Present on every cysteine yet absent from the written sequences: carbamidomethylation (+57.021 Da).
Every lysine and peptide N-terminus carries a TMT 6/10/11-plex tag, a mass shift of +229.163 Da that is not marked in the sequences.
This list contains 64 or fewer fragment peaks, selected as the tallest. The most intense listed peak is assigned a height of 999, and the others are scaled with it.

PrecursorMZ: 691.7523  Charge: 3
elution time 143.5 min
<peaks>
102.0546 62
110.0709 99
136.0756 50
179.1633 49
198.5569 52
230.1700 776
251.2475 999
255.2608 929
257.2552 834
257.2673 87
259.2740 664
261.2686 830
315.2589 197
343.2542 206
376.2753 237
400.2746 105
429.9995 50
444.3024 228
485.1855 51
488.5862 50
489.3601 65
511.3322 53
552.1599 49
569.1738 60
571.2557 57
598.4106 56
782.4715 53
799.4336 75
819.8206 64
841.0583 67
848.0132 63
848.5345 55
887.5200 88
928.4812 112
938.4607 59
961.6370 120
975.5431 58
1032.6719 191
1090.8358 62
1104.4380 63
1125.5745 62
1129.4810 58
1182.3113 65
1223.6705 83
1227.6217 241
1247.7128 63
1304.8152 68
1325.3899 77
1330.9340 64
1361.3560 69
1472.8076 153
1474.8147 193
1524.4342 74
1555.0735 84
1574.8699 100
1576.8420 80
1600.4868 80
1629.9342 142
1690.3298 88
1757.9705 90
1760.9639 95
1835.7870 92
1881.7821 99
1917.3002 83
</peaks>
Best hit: LTPEEEIADKLK
Estimated probability: 99%
Modifications: only the fixed ones
Formula: C85[13C]12H164N17[15N]3O28
Precursor error: +0.6 ppm
Share of listed intensity explained: 26%
Protein's organism: Mytilus galloprovincialis
Ion assignments:
<peaks>
102.0546 62 E immonium
110.0709 99 ?
136.0756 50 ?
179.1633 49 ?
198.5569 52 ?
230.1700 776 cleaved tag
251.2475 999 ?
255.2608 929 ?
257.2552 834 ?
257.2673 87 ?
259.2740 664 ?
261.2686 830 ?
315.2589 197 a1
343.2542 206 b1
376.2753 237 y1
400.2746 105 ?
429.9995 50 ?
444.3024 228 b2
485.1855 51 ?
488.5862 50 ?
489.3601 65 y2
511.3322 53 ?
552.1599 49 ?
569.1738 60 ?
571.2557 57 ?
598.4106 56 ?
782.4715 53 ?
799.4336 75 b5
819.8206 64 ?
841.0583 67 ?
848.0132 63 ?
848.5345 55 ?
887.5200 88 ?
928.4812 112 b6
938.4607 59 ?
961.6370 120 y4
975.5431 58 ?
1032.6719 191 y5
1090.8358 62 ?
1104.4380 63 ?
1125.5745 62 ?
1129.4810 58 ?
1182.3113 65 ?
1223.6705 83 ?
1227.6217 241 b9
1247.7128 63 ?
1304.8152 68 ?
1325.3899 77 ?
1330.9340 64 ?
1361.3560 69 ?
1472.8076 153 ?
1474.8147 193 ?
1524.4342 74 ?
1555.0735 84 ?
1574.8699 100 ?
1576.8420 80 ?
1600.4868 80 ?
1629.9342 142 y10
1690.3298 88 ?
1757.9705 90 ?
1760.9639 95 ?
1835.7870 92 ?
1881.7821 99 ?
1917.3002 83 ?
</peaks>

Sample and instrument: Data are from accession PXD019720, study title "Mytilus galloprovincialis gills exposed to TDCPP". Species: Mytilus galloprovincialis. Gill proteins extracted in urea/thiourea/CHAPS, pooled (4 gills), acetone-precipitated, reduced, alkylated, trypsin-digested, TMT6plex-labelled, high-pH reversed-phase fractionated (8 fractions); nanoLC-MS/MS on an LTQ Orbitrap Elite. Conditions of this sample: run type: fraction series; material: gills; mixed conditions: control, solvent control (acetone) and TDCPP 10 µg/L at 7 and 28 days; extract: high pH reversed-phase peptide fraction; fraction: fraction 4. Protease: trypsin. For these measurements the instrument was LTQ Orbitrap Elite.